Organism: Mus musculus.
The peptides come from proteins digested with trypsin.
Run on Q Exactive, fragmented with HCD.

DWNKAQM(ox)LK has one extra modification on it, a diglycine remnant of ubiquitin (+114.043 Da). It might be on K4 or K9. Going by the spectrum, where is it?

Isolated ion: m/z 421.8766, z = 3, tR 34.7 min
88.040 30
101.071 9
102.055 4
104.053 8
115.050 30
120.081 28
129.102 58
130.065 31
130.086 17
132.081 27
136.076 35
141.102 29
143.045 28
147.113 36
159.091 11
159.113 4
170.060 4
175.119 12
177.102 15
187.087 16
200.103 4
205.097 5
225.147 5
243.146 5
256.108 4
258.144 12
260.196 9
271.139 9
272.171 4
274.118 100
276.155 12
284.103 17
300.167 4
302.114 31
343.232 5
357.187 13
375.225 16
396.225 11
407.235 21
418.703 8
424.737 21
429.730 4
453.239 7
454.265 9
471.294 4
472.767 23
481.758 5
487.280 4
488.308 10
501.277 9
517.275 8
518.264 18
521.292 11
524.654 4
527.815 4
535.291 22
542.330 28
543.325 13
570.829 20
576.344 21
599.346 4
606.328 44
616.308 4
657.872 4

The signal assigned to y1 at 147.113, y4 at 535.291 and y5 at 606.328 is compatible with K4 and not with K9. site: K4 | peptide: DWNK(gg)AQM(ox)LK.

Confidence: 99%
Fragment assignments: 88.040 -> a1; 101.071 -> imm(Q); 104.053 -> imm(M); 129.102 -> y1-H2O; 130.086 -> y1-NH3; 147.113 -> y1; 159.091 -> imm(W); 260.196 -> y2; 274.118 -> a2; 284.103 -> b2-H2O; 302.114 -> b2; 343.232 -> y3-CH4SO; 407.235 -> y3; 424.737 -> y6++; 471.294 -> y4-CH4SO; 481.758 -> y7++; 518.264 -> y4-NH3; 535.291 -> y4; 542.330 -> y5-CH4SO; 606.328 -> y5